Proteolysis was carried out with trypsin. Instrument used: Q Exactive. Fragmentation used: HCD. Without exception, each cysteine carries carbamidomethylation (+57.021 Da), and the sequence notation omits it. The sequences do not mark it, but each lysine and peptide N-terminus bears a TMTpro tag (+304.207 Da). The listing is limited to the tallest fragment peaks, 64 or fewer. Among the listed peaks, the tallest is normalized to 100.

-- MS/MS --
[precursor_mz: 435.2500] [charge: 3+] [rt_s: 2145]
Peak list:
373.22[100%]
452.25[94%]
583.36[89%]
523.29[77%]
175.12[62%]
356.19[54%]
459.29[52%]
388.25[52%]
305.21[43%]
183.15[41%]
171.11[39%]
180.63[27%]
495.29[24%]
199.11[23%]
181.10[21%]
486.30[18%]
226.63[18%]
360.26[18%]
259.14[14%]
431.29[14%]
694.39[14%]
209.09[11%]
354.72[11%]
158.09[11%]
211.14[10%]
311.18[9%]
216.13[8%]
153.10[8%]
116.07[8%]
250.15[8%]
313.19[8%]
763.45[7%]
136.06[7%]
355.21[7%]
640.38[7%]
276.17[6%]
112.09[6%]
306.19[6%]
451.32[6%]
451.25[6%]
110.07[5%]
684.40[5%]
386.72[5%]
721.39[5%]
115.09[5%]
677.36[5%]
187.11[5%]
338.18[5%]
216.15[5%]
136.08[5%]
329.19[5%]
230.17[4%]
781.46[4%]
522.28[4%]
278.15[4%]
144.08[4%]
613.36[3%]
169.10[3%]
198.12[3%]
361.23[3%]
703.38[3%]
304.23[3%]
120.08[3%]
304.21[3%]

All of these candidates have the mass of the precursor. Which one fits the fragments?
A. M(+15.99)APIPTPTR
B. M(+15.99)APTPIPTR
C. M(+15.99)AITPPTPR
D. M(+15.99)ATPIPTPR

B fits best.

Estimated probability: 0.99
What each peak is:
* 112.09 = imm R-NH3
* 158.09 = y1-NH3
* 169.10 = int AP
* 171.11 = int PT-CO
* 175.12 = y1
* 181.10 = int PT-H2O
* 183.15 = int PI-CO
* 187.11 = y3^2
* 199.11 = int PT
* 211.14 = int PI
* 259.14 = y2-NH3
* 276.17 = y2
* 305.21 = intact tag
* 355.21 = y3-H2O
* 356.19 = y3-NH3
* 373.22 = y3
* 452.25 = b1
* 459.29 = b2-CH4SO
* 486.30 = y4
* 495.29 = a2
* 523.29 = b2
* 583.36 = y5
* 684.40 = y6
* 703.38 = b4-H2O
* 721.39 = b4
* 763.45 = y7-H2O
* 781.46 = y7